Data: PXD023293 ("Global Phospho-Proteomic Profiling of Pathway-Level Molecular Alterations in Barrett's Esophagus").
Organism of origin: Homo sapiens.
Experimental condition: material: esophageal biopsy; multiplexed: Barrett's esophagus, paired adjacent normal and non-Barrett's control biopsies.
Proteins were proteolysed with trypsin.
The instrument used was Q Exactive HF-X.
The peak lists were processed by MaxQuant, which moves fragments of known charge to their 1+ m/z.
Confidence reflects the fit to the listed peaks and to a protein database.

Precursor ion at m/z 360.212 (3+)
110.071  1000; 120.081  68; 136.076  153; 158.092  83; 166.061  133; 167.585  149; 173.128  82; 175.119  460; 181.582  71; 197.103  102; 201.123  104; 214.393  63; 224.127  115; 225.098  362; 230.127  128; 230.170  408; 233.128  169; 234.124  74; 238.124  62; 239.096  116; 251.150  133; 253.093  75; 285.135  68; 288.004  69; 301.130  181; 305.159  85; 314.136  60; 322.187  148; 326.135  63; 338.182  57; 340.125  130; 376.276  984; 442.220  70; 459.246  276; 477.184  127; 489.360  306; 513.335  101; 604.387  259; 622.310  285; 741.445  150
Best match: LHSHDIK[TMT6plex]
Match confidence: confident, 99%
Mods: a TMT 6/10/11-plex tag on K7 | Formula: C45[13C]4H80N13[15N]O13 | Monoisotopic mass: 1077.6134 Da | Share of listed intensity explained: 48% | Bonds covered: 5 of 6 | Species: Homo sapiens | Neutral mass: 1077.614 Da | Stretches of unproven order: L1-H2
Fragment ions:
- 376.28: y1
- 489.36: y2
- 604.39: y3
- 741.45: y4
- 251.15: b2
- 338.18: b3
- 238.12: b4 2+
- 340.13: int. SHD
- 477.18: int. HSHD
- 110.07: imm(H)
- 230.17: intact tag